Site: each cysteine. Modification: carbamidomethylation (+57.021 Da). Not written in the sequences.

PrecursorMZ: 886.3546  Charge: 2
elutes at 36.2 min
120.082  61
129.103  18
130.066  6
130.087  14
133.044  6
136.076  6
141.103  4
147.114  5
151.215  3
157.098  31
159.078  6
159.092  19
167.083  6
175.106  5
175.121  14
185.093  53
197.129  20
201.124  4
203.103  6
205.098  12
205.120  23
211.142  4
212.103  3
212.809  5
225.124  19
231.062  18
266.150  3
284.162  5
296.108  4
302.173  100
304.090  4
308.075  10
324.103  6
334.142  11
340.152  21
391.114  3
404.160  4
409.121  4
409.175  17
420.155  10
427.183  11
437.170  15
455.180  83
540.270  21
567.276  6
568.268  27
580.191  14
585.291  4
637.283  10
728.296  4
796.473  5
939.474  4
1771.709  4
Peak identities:
205.120  y2+
302.173  y3+
225.124  b2+
340.152  b3+
455.180  b4+
568.268  b5+
728.296  b6+
284.162  y3-H2O+
437.170  b4-H2O+
197.129  a2+
427.183  a4+
540.270  a5+
1771.709  prec+
157.098  PS-CO internal
159.078  TG internal
167.083  PS-H2O internal
185.093  PS internal
212.103  NP internal
231.062  DD internal
296.108  CY-CO internal
308.075  CM[Oxidation] internal
324.103  CY internal
391.114  CM[Oxidation]T-H2O internal
409.121  CM[Oxidation]T internal
420.155  M[Oxidation]TGN internal
133.044  imm(C(cam))
136.076  imm(Y)
Plausible peptides:
1) [Gln->pyro-Glu]-QLDDLCYCM[Oxidation]TGNPSV (prob. 99%)
Modified residues: cyclisation to pyroglutamate on the N-terminus and oxidation on M9
Calculated monoisotopic mass: 1770.6899 Da
Error: +2.7 ppm
Explained intensity: 66%
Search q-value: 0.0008
Protein: Scleritin (I1VRM5)
Position in protein: 141-155

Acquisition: The biological material was derived from Corallium rubrum. Experimental condition: material: sclerites; extract: insoluble organic matrix (acetic acid insoluble); setting: aquarium-cultured colonies, 18 °C seawater. Proteolytic enzyme: trypsin. Instrument = Q Exactive HF.